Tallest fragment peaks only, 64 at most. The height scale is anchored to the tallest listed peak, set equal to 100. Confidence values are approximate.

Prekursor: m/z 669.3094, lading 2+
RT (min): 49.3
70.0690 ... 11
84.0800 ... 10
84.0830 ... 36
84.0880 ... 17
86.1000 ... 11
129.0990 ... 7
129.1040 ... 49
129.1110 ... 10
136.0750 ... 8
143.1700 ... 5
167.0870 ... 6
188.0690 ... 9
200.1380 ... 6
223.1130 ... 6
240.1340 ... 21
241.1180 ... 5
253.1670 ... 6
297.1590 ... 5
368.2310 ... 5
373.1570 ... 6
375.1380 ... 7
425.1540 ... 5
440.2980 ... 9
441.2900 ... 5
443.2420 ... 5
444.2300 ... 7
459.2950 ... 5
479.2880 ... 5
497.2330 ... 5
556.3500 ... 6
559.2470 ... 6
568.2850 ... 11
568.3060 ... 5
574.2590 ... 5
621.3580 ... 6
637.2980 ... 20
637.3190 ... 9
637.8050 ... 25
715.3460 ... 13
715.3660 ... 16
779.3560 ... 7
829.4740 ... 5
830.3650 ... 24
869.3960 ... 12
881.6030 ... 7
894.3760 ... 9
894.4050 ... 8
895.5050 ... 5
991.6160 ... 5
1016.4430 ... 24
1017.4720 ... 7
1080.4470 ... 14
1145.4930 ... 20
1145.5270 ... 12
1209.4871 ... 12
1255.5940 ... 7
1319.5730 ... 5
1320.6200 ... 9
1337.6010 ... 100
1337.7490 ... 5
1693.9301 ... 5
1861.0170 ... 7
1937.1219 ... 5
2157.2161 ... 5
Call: KEWDFYRM[+15.9949]F - good, 90%
Elemental formula: C64H84N14O16S | Calculated monoisotopic mass: 1336.5910 Da | Matched intensity: 26% | Cleavages seen: 5 of 8 | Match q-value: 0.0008 | Source protein: Protein ARV1 (ARV1, Q9H2C2) | Protein positions: 136-144 | Species: Homo sapiens | Precursor neutral mass: 1336.604 Da
Fragment assignments: p-CH4SO++ iso1 (637.8050), b2-H2O (240.1340), y8-CH4SO (1145.4930), p-CH4SO++ (637.2980), y7 (1080.4470), b6 (869.3960), y8 (1209.4871), y4-CH4SO (568.2850), imm(R) (129.1110), imm(K-NH3) (84.0800), y6 (894.3760), imm(Y) (136.0750), y5 (779.3560), b3 (444.2300), b4 (559.2470), b2-NH3 (241.1180)

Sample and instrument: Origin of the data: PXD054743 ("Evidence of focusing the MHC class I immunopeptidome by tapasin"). This sample is of Homo sapiens origin. Sample conditions: strain: LCL 721.220; material: B-lymphoblast cell line; genotype: HLA-B*44:02 with tapasin; extract: MHC class I immunoaffinity purified peptides, acid eluted; fraction: 8. The samples were not digested with a protease. Acquired on TripleTOF 5600.